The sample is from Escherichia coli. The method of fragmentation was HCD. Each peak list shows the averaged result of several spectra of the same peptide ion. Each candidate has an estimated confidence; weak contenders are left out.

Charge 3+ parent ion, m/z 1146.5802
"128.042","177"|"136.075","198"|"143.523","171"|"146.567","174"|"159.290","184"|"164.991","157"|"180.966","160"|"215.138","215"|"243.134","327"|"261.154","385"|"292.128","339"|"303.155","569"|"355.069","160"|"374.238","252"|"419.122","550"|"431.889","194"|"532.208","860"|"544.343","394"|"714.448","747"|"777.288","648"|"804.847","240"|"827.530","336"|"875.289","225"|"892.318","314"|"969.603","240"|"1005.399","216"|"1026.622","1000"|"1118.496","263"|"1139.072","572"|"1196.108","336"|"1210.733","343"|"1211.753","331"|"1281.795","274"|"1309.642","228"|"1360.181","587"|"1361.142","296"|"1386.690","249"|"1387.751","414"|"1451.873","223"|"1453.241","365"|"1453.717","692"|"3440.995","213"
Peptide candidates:
1. (+42.01)-MEN(+0.98)LN(+0.98)MDLLYMAAAVMMGLAAIGAAIGIGILGGK 0.90
Monoisotopic mass: 3436.7188 Da
Intensity explained: 46%
Cleavages seen: 14 of 33
Protein match: ATP synthase subunit c (atpE, P68699)
Protein's organism: Escherichia coli
Order not fixed by the main ion series: M1-M6, Y10-M17, G18-L19, A21-I22, G27-I28, G29-I30, G32-K34
Matched peaks: 1026.622 (y12), 714.448 (y8), 777.288 (b6), 1387.751 (y29-H2O++), 544.343 (y6), 261.154 (y3), 1210.733 (y14), 827.530 (y9), 1211.753 (y14 13C), 892.318 (b7), 1281.795 (y15), 1118.496 (b9), 374.238 (y4), 969.603 (y11), 875.289 (b7-NH3), 1451.873 (y17), 1005.399 (b8), 136.075 (immonium Y)